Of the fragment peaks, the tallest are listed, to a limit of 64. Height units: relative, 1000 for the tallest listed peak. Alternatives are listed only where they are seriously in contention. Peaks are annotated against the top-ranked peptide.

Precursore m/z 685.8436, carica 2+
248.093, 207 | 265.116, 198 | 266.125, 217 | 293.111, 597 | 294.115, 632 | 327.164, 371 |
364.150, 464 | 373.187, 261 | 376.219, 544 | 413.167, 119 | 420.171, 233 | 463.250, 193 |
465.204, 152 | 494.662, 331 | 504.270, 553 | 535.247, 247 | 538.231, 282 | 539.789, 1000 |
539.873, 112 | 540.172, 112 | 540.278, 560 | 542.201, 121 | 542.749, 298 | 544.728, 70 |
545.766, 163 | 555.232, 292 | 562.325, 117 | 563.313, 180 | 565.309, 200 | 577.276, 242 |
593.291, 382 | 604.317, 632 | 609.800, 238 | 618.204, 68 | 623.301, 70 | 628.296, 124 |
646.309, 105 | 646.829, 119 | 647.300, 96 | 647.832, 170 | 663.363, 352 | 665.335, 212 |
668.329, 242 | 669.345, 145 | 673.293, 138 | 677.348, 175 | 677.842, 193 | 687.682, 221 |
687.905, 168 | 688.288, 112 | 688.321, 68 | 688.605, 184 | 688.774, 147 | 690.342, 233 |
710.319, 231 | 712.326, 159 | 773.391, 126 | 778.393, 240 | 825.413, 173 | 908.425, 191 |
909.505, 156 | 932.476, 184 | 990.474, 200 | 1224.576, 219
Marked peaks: 265.12 is a2, 293.11 is b2, 364.15 is b3, 376.22 is y4, 463.25 is y5, 465.20 is b4, 504.27 is y10 2+, 539.79 is y11 2+, 562.33 is y6, 577.28 is b11 2+, 593.29 is b5, 604.32 is y12 2+, 663.36 is y7, 778.39 is y8, 908.43 is b8, 1224.58 is b12
Suggested sequence: YEATKDTVSSAAK - 0.99
Modifications: none
Molecular formula: C58H95N15O23
Theoretical neutral mass: 1369.6725 Da
Error: +0.1 ppm
Intensity explained: 39%
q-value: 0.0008
From protein: Seed biotin-containing protein SBP65 (LOC101504303, A0A1S2XET4)
Protein positions: 293-305
Taxon: Cicer arietinum
Cleavage: one end was not made by the enzyme
Stretches of unproven order: S10-A11

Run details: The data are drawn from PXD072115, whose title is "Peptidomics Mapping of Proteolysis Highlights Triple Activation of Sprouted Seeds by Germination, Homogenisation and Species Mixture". Endogenous peptides loaded on EvoTips; EvoSep One 30 samples-per-day method on a C18 Endurance column (15 cm), 44 min gradient; timsTOF Pro positive mode with TIMS and PASEF data-dependent acquisition, m/z 100-1700. Which instrument? timsTOF Pro.